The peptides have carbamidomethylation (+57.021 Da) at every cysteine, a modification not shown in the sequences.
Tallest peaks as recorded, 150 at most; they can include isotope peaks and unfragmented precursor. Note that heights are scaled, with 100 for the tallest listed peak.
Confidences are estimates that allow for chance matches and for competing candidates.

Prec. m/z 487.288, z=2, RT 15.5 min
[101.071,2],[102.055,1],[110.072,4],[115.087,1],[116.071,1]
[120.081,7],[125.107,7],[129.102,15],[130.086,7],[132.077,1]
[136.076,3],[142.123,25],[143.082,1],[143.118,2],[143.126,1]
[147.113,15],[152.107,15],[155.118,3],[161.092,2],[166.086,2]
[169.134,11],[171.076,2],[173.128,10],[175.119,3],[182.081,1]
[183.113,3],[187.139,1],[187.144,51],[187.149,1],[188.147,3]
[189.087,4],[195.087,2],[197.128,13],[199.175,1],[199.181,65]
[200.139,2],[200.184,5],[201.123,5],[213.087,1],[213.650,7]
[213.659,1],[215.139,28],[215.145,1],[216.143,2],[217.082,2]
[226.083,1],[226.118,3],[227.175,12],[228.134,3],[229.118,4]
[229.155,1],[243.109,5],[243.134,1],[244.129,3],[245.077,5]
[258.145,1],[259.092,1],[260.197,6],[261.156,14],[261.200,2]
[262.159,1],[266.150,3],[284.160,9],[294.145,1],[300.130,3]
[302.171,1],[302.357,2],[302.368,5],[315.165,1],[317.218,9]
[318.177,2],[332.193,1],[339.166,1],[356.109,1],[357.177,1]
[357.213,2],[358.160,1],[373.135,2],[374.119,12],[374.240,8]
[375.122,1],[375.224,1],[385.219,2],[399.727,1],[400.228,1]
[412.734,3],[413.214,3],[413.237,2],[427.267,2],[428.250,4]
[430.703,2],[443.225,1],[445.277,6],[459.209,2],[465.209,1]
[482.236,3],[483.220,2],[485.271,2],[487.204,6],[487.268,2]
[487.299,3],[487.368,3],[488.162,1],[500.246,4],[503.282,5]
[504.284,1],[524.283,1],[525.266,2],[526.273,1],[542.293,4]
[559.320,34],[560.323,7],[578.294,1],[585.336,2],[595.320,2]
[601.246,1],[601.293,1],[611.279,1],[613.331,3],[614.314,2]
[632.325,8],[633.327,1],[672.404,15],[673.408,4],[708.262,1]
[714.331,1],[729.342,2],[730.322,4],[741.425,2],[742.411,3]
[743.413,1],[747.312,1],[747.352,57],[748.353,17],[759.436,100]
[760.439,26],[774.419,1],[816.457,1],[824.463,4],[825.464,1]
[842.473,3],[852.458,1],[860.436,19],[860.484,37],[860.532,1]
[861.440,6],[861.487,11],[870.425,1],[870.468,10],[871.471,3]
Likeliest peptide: LTSINQGIK [0.99]
Modified residues: none
Formula: C42H76N12O14
Calculated mass: 972.5604 Da
Intensity explained: 50%
Cleavages seen: 8 of 8
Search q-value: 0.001
Observed mass: 972.561 Da
Order not shown by the fragments: none
Fragment matches: immonium Q 101.071, y1-H2O 129.102, y1-NH3 130.086, y1 147.113, internal-TS-CO 161.092, internal-TS-H2O 171.076, internal-SI-CO 173.128, internal-SI-H2O 183.113, a2 187.144, a2 13C 188.147, internal-TS 189.087, b2-H2O 197.128, internal-IN-CO 200.139, internal-SI 201.123, b2 215.139, b2 13C 216.143, internal-IN 228.134, internal-NQ 243.109, y2 260.197, y2 13C 261.200, b3-H2O 284.160, internal-NQG 300.130, b3 302.171, internal-SIN 315.165, y3 317.218, internal-INQG 413.214, y4-H2O 427.267, y4-NH3 428.250, internal-SINQ 443.225, y4 445.277, y5-NH3 542.293, y5 559.320, y5 13C 560.323, y6 672.404, y6 13C 673.408, y7-H2O 741.425, y7-NH3 742.411, y7-NH3 13C 743.413, y7 759.436, y7 13C 760.439, y8-H2O 842.473, y8 860.484, y8 13C 861.487

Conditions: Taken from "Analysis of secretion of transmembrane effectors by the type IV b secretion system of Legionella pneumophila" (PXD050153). Species of origin: Legionella pneumophila. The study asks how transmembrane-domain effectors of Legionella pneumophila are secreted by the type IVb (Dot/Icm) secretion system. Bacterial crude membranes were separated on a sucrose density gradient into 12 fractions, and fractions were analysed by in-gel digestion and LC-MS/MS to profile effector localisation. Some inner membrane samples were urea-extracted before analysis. Proteolytic enzyme: trypsin. Mass spectrometer Q Exactive, fragmentation HCD.